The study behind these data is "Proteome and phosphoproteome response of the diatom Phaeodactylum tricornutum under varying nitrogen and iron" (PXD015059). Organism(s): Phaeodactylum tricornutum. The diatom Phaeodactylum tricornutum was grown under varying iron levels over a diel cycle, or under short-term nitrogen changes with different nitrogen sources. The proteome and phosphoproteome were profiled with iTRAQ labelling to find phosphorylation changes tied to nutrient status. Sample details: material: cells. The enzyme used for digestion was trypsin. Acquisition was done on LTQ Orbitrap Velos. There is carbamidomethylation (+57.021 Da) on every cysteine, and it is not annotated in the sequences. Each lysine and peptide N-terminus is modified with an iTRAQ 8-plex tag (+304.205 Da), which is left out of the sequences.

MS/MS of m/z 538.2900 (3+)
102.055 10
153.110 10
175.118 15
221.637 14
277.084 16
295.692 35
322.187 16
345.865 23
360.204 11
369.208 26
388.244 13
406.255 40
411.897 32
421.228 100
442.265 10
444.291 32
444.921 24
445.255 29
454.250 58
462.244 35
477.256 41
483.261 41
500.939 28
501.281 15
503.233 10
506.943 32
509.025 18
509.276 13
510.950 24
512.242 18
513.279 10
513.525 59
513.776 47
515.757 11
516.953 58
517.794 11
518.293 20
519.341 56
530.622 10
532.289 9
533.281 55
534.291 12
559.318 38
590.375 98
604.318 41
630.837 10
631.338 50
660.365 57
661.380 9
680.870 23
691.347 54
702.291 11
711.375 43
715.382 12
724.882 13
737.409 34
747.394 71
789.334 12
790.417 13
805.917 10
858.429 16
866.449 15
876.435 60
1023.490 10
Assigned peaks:
- y1, 175.118
- y4, 444.291
- y5, 559.318
- y6, 660.365
- y7, 747.394
- y8, 876.435
- y9, 1023.490
- y9 2+, 512.242
- b1, 406.255
- b2, 519.341
- b3, 590.375
- b4, 737.409
- b5, 866.449
- y8-H2O, 858.429
- y9-H2O 2+, 503.233
- p-CH4SO 3+, 516.953
- p-H2O 3+, 532.289
- E immonium, 102.055
Best match: TIAM(+15.99)ESTDGLVR
Match probability: 0.99
Chemical formula: C60[13C]7H117N18[15N]O24S | Monoisotopic mass: 1611.8445 Da | Precursor mass error: +2.3 ppm | Intensity explained: 35% | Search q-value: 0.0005 | From protein: ATP synthase subunit beta (atpB, B7FS46) | Residues: 77-88 | Protein's organism: Phaeodactylum tricornutum | Stretches of unproven order: G9-V11